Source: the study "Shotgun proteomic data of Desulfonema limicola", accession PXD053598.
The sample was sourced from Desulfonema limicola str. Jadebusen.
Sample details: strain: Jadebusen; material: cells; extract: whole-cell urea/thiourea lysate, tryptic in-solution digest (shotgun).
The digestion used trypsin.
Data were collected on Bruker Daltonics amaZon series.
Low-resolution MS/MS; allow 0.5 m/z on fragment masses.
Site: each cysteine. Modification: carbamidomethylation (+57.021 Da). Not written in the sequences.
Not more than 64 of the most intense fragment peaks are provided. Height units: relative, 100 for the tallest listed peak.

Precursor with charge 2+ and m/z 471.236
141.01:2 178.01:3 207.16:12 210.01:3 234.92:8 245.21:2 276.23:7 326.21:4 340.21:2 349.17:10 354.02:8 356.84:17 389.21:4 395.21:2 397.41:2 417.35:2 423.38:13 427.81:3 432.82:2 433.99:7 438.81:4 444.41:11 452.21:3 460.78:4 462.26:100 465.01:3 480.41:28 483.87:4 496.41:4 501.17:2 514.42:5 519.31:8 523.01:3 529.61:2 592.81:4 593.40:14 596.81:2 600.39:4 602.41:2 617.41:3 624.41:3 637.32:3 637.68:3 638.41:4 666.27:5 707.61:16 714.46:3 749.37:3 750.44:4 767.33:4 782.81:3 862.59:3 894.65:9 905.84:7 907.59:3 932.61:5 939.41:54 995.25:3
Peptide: SFNLGFTR 0.99
Modifications: none; Elemental formula: C43H64N12O12; Calculated monoisotopic mass: 940.4767 Da; Intensity explained: 32%; Bonds covered: 6 of 7; Precursor neutral mass: 940.457 Da
Annotation: 276.23 is y2 +TR; 423.38 is y3 +F; 480.41 is y4 +G; 593.40 is y5 +L; 707.61 is y6 +N; 234.92 is b2 +SF; 349.17 is b3 +N; 519.31 is b5 +LG; 666.27 is b6 +F; 767.33 is b7 +T; 444.41 is b4-H2O; 749.37 is b7-H2O; 750.44 is b7-NH3; 207.16 is a2; 638.41 is a6